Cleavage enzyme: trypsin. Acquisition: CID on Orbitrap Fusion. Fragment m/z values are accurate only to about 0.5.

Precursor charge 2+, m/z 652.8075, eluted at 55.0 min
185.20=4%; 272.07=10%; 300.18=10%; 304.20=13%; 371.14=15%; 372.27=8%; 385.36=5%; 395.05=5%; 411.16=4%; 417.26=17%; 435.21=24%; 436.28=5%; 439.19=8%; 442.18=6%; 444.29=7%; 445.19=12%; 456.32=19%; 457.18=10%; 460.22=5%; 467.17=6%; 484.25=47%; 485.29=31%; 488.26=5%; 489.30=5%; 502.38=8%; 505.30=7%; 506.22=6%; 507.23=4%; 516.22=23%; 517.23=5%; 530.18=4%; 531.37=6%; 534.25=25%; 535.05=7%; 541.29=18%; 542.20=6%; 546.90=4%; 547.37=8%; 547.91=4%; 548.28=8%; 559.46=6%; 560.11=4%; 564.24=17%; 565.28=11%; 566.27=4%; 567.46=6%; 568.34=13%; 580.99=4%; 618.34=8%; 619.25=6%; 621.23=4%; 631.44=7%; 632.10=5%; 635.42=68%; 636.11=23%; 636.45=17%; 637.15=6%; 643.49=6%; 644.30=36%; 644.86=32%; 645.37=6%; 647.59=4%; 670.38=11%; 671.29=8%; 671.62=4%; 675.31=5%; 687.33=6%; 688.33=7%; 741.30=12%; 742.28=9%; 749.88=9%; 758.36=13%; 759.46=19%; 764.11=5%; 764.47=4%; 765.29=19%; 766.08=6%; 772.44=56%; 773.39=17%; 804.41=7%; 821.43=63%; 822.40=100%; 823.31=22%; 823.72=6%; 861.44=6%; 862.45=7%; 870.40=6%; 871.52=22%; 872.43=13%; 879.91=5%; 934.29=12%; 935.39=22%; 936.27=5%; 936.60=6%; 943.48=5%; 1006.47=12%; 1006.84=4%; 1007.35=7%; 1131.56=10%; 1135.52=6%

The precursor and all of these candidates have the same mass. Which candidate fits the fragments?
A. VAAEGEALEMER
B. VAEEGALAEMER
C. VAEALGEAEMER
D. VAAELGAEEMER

(C)

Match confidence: 99%
Identified fragments:
635.42 y5
821.43 y7
484.25 b5
644.30 p-H2O^2
435.21 y3
456.32 a5
541.29 b6
417.26 y3-H2O
564.24 y4
371.14 b4
304.20 y2
741.30 b8
934.29 y8
670.38 b7
272.07 a3
300.18 b3
618.34 y5-NH3
804.41 y7-NH3
542.20 b6 isotope
870.40 b9
436.28 y3 isotope
411.16 y7^2